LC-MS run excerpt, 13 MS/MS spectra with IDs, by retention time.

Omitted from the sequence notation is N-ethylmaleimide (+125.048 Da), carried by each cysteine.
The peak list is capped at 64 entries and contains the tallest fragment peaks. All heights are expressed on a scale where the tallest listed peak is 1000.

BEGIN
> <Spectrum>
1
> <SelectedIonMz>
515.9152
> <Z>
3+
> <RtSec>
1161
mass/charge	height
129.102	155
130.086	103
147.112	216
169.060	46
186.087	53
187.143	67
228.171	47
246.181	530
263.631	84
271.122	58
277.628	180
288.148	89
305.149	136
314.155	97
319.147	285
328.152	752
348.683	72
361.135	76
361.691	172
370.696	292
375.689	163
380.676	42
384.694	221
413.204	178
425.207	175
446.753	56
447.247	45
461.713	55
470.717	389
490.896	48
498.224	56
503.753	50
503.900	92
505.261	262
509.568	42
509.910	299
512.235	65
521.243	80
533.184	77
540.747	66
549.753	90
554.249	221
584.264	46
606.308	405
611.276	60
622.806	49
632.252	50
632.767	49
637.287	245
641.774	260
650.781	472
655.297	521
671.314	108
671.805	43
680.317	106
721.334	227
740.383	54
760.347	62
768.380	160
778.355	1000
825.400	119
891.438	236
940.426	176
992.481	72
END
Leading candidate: MRHETLGDTGSDVK
Probability: 0.99
Competing matches: none in contention
PTMs: none
Mass error: -1.0 ppm
Assignments: 147.112 y1+, 246.181 y2+, 505.261 y5+, 606.308 y6+, 721.334 y7+, 778.355 y8+, 891.438 y9+, 992.481 y10+, 288.148 b2+, 425.207 b3+, 554.249 b4+, 277.628 b4++, 655.297 b5+, 328.152 b5++, 768.380 b6+, 384.694 b6++, 825.400 b7+, 413.204 b7++, 940.426 b8+, 470.717 b8++, 521.243 b9++, 549.753 b10++, 650.781 b12++, 129.102 y1-H2O+, 130.086 y1-NH3+, 228.171 y2-H2O+, 760.347 y8-H2O+, 380.676 y8-H2O++, 271.122 b2-NH3+, 637.287 b5-H2O+, 319.147 b5-H2O++, 375.689 b6-H2O++, 461.713 b8-H2O++, 512.235 b9-H2O++, 540.747 b10-H2O++, 584.264 b11-H2O++, 641.774 b12-H2O++, 740.383 a6+, 509.910 precursor-H2O+++, 361.135 internal-DTGS

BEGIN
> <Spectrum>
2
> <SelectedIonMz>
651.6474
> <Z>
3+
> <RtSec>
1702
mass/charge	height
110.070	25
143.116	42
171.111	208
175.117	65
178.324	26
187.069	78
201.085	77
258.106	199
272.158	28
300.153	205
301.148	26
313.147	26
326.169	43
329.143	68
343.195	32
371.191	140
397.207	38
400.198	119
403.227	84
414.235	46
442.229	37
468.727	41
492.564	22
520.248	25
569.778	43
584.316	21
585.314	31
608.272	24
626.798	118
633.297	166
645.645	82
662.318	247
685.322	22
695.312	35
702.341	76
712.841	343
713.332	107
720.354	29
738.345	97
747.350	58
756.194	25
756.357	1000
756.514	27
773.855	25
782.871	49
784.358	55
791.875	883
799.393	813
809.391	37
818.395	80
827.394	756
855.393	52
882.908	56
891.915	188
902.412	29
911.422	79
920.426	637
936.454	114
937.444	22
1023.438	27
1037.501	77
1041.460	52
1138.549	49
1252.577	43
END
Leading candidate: LGEAASTANTTHPPSDVER
Probability: 0.99
Competing matches: none in contention
PTMs: none
Mass error: -1.6 ppm
Assignments: 175.117 y1+, 403.227 y3+, 702.341 y6+, 799.393 y7+, 400.198 y7++, 936.454 y8+, 468.727 y8++, 1037.501 y9+, 1138.549 y10+, 569.778 y10++, 626.798 y11++, 662.318 y12++, 712.841 y13++, 756.357 y14++, 791.875 y15++, 827.394 y16++, 891.915 y17++, 920.426 y18++, 171.111 b2+, 300.153 b3+, 371.191 b4+, 442.229 b5+, 747.350 y14-H2O++, 782.871 y15-H2O++, 818.395 y16-H2O++, 882.908 y17-H2O++, 911.422 y18-H2O++, 143.116 a2+, 272.158 a3+, 343.195 a4+, 414.235 a5+, 645.645 precursor-H2O+++, 187.069 internal-GE, 201.085 internal-EA, 258.106 internal-GEA, 329.143 internal-GEAA, 110.070 imm H

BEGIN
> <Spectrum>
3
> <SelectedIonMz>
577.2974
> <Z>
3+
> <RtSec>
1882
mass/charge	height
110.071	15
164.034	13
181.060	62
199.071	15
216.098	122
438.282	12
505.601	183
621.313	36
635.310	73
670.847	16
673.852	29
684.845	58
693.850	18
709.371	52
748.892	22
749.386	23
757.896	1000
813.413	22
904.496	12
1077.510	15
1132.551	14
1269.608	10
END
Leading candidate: SQPALRPSPGQCHVK
Probability: 0.90
Competing matches: none in contention
PTMs: only the fixed ones
Mass error: -1.5 ppm
Assignments: 1077.510 y9+, 673.852 y11++, 709.371 y12++, 757.896 y13++, 505.601 y13+++, 216.098 b2+, 748.892 y13-H2O++, 749.386 y13-NH3++, 813.413 y14-NH3++, 199.071 b2-NH3+, 438.282 internal-PALR, 110.071 imm H

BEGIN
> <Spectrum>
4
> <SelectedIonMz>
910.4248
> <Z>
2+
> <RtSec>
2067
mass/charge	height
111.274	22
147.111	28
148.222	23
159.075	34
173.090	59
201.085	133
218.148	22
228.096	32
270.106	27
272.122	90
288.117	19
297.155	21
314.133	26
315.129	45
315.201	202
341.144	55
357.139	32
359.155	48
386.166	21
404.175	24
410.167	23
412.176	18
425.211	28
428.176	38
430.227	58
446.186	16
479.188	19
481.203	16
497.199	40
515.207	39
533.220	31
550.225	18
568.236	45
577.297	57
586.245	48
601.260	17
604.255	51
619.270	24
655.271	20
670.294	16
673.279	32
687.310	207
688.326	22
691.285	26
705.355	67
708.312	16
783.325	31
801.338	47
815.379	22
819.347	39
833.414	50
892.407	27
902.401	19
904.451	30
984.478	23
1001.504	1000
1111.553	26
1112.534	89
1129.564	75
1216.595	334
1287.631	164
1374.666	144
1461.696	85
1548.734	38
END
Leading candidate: AEASSSASQPAQQFDPAK
Probability: 0.99
Competing matches: none in contention
PTMs: none
Mass error: -1.9 ppm
Assignments: 147.111 y1+, 218.148 y2+, 315.201 y3+, 430.227 y4+, 577.297 y5+, 705.355 y6+, 833.414 y7+, 904.451 y8+, 1001.504 y9+, 1129.564 y10+, 1216.595 y11+, 1287.631 y12+, 1374.666 y13+, 1461.696 y14+, 1548.734 y15+, 201.085 b2+, 272.122 b3+, 359.155 b4+, 446.186 b5+, 533.220 b6+, 604.255 b7+, 691.285 b8+, 819.347 b9+, 688.326 y6-NH3+, 984.478 y9-NH3+, 1111.553 y10-H2O+, 1112.534 y10-NH3+, 341.144 b4-H2O+, 428.176 b5-H2O+, 515.207 b6-H2O+, 586.245 b7-H2O+, 673.279 b8-H2O+, 801.338 b9-H2O+, 173.090 a2+, 159.075 internal-AS, 270.106 internal-EAS-H2O, 288.117 internal-EAS, 297.155 internal-QPA, 425.211 internal-QPAQ, 687.310 internal-PAQQFD

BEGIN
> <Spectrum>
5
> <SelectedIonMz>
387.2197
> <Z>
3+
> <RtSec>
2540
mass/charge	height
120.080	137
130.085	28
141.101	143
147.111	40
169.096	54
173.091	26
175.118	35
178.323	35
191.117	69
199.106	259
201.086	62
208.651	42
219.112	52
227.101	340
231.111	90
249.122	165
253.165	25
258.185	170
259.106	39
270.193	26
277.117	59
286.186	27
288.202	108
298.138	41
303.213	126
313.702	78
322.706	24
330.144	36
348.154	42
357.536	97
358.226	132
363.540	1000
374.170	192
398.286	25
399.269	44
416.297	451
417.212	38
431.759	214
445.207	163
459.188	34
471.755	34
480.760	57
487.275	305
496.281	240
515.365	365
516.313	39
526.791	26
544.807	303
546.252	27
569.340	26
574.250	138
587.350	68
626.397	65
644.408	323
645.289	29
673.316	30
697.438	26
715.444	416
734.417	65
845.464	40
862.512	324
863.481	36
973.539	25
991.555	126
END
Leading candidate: APEFAEVIRK
Probability: 0.99
Competing matches: none in contention
PTMs: none
Mass error: -2.1 ppm
Assignments: 147.111 y1+, 303.213 y2+, 416.297 y3+, 208.651 y3++, 515.365 y4+, 258.185 y4++, 644.408 y5+, 322.706 y5++, 715.444 y6+, 358.226 y6++, 862.512 y7+, 431.759 y7++, 991.555 y8+, 496.281 y8++, 544.807 y9++, 363.540 y9+++, 169.096 b2+, 298.138 b3+, 445.207 b4+, 645.289 b6+, 130.085 y1-NH3+, 286.186 y2-NH3+, 398.286 y3-H2O+, 399.269 y3-NH3+, 626.397 y5-H2O+, 313.702 y5-H2O++, 697.438 y6-H2O+, 973.539 y8-H2O+, 487.275 y8-H2O++, 141.101 a2+, 417.212 a4+, 173.091 internal-AE-CO, 191.117 internal-FA-CO, 199.106 internal-PE-CO, 201.086 internal-AE, 219.112 internal-FA, 227.101 internal-PE, 249.122 internal-EF-CO, 259.106 internal-EF-H2O, 270.193 internal-IR, 277.117 internal-EF, 330.144 internal-EFA-H2O, 348.154 internal-EFA, 374.170 internal-PEF, 574.250 internal-PEFAE, 673.316 internal-PEFAEV, 120.080 imm F

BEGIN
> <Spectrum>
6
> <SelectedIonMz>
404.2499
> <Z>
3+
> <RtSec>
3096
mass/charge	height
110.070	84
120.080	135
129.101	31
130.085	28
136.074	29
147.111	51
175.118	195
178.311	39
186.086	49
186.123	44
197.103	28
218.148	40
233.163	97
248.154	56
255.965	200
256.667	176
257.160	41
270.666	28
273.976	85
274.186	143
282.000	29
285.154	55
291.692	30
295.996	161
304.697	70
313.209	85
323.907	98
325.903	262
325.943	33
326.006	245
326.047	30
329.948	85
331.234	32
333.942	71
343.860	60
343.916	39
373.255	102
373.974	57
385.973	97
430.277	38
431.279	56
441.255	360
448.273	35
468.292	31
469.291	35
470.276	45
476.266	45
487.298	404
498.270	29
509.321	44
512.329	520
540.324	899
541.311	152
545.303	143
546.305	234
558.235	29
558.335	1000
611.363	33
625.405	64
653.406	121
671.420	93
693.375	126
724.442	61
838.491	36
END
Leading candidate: GRLNVLANVVR
Probability: 0.99
Competing matches: none in contention
PTMs: none
Mass error: -2.2 ppm
Assignments: 175.118 y1+, 274.186 y2+, 373.255 y3+, 487.298 y4+, 558.335 y5+, 671.420 y6+, 441.255 b4+, 540.324 b5+, 270.666 b5++, 653.406 b6+, 724.442 b7+, 838.491 b8+, 257.160 y2-NH3+, 470.276 y4-NH3+, 541.311 y5-NH3+, 197.103 b2-NH3+, 512.329 a5+, 186.086 internal-AN, 285.154 internal-ANV

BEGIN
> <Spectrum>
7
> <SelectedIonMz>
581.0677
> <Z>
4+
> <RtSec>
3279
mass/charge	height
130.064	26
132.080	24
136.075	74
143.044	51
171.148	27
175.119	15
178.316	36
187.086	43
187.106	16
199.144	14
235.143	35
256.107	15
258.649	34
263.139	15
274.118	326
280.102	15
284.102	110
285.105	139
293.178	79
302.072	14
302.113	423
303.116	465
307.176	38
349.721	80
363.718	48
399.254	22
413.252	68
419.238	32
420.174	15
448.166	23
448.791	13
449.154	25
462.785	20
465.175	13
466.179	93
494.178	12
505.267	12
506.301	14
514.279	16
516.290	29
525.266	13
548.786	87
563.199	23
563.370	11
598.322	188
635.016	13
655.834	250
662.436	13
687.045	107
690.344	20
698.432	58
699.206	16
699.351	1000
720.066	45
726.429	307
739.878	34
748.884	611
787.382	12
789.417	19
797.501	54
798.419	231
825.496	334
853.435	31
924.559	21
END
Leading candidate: YVRPPIVVSDVSRPHPM[Oxidation]TVR
Probability: 0.99
Competing matches: none in contention
PTMs: oxidation on M17
Mass error: -2.5 ppm
Assignments: 175.119 y1+, 853.435 y7+, 505.267 y8++, 548.786 y9++, 598.322 y10++, 655.834 y11++, 699.351 y12++, 748.884 y13++, 798.419 y14++, 635.016 y17+++, 687.045 y18+++, 720.066 y19+++, 263.139 b2+, 419.238 b3+, 516.290 b4+, 258.649 b4++, 307.176 b5++, 726.429 b6+, 363.718 b6++, 825.496 b7+, 413.252 b7++, 924.559 b8+, 462.785 b8++, 506.301 b9++, 690.344 y12-H2O++, 739.878 y13-H2O++, 789.417 y14-H2O++, 235.143 a2+, 698.432 a6+, 797.501 a7+, 171.148 internal-VV-CO, 187.106 internal-VS, 199.144 internal-VV, 136.075 imm Y

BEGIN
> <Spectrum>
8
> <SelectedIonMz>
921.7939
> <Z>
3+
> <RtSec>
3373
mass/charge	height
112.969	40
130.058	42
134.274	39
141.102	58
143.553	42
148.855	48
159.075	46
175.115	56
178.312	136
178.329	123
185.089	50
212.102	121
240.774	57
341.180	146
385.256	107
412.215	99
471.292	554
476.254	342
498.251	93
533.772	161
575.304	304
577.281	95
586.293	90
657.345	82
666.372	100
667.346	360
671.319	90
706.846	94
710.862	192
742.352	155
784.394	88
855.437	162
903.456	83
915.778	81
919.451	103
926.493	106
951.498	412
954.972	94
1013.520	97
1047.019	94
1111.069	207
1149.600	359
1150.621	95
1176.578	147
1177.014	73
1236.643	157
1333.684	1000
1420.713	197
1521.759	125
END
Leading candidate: APTAAMQALASASATSPSPTPSTGSHPLR
Probability: 0.99
Competing matches: none in contention
PTMs: none
Mass error: -2.1 ppm
Assignments: 385.256 y3+, 666.372 y6+, 951.498 y9+, 476.254 y9++, 1149.600 y11+, 575.304 y11++, 1236.643 y12+, 1333.684 y13+, 667.346 y13++, 1420.713 y14+, 710.862 y14++, 1521.759 y15+, 919.451 y19++, 954.972 y20++, 1047.019 y22++, 1111.069 y23++, 1176.578 y24++, 341.180 b4+, 412.215 b5+, 671.319 b7+, 742.352 b8+, 855.437 b9+, 1013.520 b11+, 141.102 a2+, 915.778 precursor-H2O+++, 159.075 internal-AS

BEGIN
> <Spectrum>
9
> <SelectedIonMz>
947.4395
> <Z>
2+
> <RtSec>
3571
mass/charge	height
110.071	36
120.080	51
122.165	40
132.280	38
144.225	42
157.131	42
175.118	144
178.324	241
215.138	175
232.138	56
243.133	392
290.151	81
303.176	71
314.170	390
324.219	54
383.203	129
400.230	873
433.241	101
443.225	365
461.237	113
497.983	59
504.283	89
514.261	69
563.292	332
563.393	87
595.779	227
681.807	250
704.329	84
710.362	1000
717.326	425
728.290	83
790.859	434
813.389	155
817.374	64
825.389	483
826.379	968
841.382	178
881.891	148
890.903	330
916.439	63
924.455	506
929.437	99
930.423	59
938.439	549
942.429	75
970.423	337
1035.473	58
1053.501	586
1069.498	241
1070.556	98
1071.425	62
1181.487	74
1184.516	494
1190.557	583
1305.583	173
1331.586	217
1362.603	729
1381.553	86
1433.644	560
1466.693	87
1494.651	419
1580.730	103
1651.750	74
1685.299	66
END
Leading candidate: IEAFAGDHEVDFYPAGR
Probability: 0.99
Competing matches: none in contention
PTMs: none
Mass error: -2.6 ppm
Assignments: 175.118 y1+, 232.138 y2+, 303.176 y3+, 400.230 y4+, 563.292 y5+, 710.362 y6+, 825.389 y7+, 924.455 y8+, 1053.501 y9+, 1190.557 y10+, 595.779 y10++, 1305.583 y11+, 1362.603 y12+, 681.807 y12++, 1433.644 y13+, 717.326 y13++, 790.859 y14++, 1651.750 y15+, 826.379 y15++, 890.903 y16++, 243.133 b2+, 314.170 b3+, 461.237 b4+, 704.329 b7+, 841.382 b8+, 970.423 b9+, 1069.498 b10+, 1184.516 b11+, 1331.586 b12+, 1494.651 b13+, 383.203 y4-NH3+, 817.374 y15-H2O++, 881.891 y16-H2O++, 443.225 b4-H2O+, 514.261 b5-H2O+, 215.138 a2+, 433.241 a4+, 813.389 a8+, 942.429 a9+, 938.439 precursor-H2O++, 290.151 internal-AFA, 110.071 imm H, 120.080 imm F

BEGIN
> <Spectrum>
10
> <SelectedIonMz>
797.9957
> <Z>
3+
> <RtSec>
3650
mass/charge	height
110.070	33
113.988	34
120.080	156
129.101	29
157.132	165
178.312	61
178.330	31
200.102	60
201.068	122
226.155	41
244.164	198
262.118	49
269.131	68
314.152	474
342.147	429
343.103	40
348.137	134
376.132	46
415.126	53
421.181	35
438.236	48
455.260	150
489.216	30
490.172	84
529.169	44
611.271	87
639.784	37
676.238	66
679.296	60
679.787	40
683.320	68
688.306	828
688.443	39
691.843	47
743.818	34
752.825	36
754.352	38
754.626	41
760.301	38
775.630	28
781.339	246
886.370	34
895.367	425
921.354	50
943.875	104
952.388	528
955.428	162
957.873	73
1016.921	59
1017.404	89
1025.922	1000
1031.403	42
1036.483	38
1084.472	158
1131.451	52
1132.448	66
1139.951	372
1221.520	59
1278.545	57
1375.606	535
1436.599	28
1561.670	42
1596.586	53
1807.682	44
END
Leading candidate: LCFNCGEPGHESNACPNPK
Probability: 0.99
Competing matches: none in contention
PTMs: only the fixed ones
Mass error: -2.7 ppm
Assignments: 244.164 y2+, 455.260 y4+, 683.320 y5+, 754.352 y6+, 955.428 y8+, 1084.472 y9+, 1221.520 y10+, 611.271 y10++, 1278.545 y11+, 639.784 y11++, 1375.606 y12+, 688.306 y12++, 752.825 y13++, 1561.670 y14+, 781.339 y14++, 895.367 y15++, 952.388 y16++, 1025.922 y17++, 1139.951 y18++, 760.301 y18+++, 342.147 b2+, 489.216 b3+, 129.101 y1-H2O+, 226.155 y2-H2O+, 438.236 y4-NH3+, 679.296 y12-H2O++, 679.787 y12-NH3++, 743.818 y13-H2O++, 886.370 y15-H2O++, 943.875 y16-NH3++, 1016.921 y17-H2O++, 1017.404 y17-NH3++, 314.152 a2+, 262.118 internal-FN, 348.137 internal-CF-CO, 376.132 internal-CF, 415.126 internal-CGE, 421.181 internal-EPGH, 490.172 internal-CFN, 529.169 internal-NCGE, 110.070 imm H, 120.080 imm F

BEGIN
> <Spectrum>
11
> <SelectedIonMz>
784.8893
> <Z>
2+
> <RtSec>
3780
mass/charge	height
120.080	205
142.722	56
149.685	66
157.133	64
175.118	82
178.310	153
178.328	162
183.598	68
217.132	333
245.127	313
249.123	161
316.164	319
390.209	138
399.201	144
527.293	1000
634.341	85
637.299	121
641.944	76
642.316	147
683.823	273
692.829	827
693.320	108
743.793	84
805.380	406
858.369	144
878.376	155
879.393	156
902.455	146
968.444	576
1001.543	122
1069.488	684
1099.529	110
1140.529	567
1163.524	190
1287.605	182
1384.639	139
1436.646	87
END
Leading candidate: LAPFATYYDPSAPR
Probability: 0.99
Competing matches: none in contention
PTMs: none
Mass error: -1.9 ppm
Assignments: 175.118 y1+, 527.293 y5+, 642.316 y6+, 805.380 y7+, 968.444 y8+, 1069.488 y9+, 1140.529 y10+, 1287.605 y11+, 1384.639 y12+, 692.829 y12++, 683.823 y12-H2O++, 157.133 a2+, 217.132 internal-PF-CO, 245.127 internal-PF, 316.164 internal-APF, 120.080 imm F

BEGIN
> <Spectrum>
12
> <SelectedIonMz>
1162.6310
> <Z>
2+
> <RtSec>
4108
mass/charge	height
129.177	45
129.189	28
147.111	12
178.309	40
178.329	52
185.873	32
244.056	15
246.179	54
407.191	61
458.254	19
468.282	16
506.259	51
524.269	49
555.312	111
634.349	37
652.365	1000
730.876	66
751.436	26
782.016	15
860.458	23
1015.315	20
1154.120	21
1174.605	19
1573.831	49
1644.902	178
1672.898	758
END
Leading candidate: RAYLEQVQSVSQALVPPPDVK
Probability: 0.90
Competing matches: none in contention
PTMs: none
Mass error: -2.6 ppm
Assignments: 147.111 y1+, 246.179 y2+, 458.254 y4+, 555.312 y5+, 652.365 y6+, 751.436 y7+, 860.458 b7+, 1174.605 b10+, 730.876 b13++, 1573.831 b14+, 1672.898 b15+, 634.349 y6-H2O+, 1644.902 a15+, 1154.120 precursor-NH3++, 407.191 internal-PPPD, 506.259 internal-PPPDV

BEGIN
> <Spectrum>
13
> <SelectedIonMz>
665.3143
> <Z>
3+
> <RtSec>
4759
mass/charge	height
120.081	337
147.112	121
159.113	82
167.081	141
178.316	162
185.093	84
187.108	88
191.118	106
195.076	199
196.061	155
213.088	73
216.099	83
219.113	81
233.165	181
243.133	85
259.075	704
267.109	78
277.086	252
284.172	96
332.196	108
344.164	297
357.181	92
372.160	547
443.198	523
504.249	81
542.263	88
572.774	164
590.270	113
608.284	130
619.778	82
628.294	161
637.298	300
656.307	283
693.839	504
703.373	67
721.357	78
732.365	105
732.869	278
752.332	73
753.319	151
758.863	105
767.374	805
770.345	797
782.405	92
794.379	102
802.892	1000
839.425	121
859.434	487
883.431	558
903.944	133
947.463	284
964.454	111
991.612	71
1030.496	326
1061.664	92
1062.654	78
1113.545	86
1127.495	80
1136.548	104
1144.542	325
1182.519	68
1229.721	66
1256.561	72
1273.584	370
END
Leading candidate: EM[Oxidation]IAFIENFINNEEHK
Probability: 0.99
Competing matches: none in contention
PTMs: oxidation on M2
Mass error: -2.0 ppm
Assignments: 147.112 y1+, 284.172 y2+, 542.263 y4+, 656.307 y5+, 770.345 y6+, 883.431 y7+, 1030.496 y8+, 1144.542 y9+, 572.774 y9++, 1273.584 y10+, 637.298 y10++, 693.839 y11++, 767.374 y12++, 802.892 y13++, 859.434 y14++, 277.086 b2+, 608.284 b5+, 721.357 b6+, 964.454 b8+, 752.332 y6-H2O+, 753.319 y6-NH3+, 1256.561 y10-NH3+, 628.294 y10-H2O++, 758.863 y12-NH3++, 794.379 y13-NH3++, 213.088 b2-CH4SO+, 259.075 b2-H2O+, 372.160 b3-H2O+, 443.198 b4-H2O+, 590.270 b5-H2O+, 191.118 internal-AF-CO, 219.113 internal-AF, 243.133 internal-IE, 267.109 internal-EH, 332.196 internal-IAF, 357.181 internal-IEN, 504.249 internal-FIEN, 120.081 imm F

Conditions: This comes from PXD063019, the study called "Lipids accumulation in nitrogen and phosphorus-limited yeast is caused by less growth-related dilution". The study covers Yarrowia lipolytica and Rhodotorula toruloides. The proteins had been digested by trypsin. Fragmentation was carried out by HCD.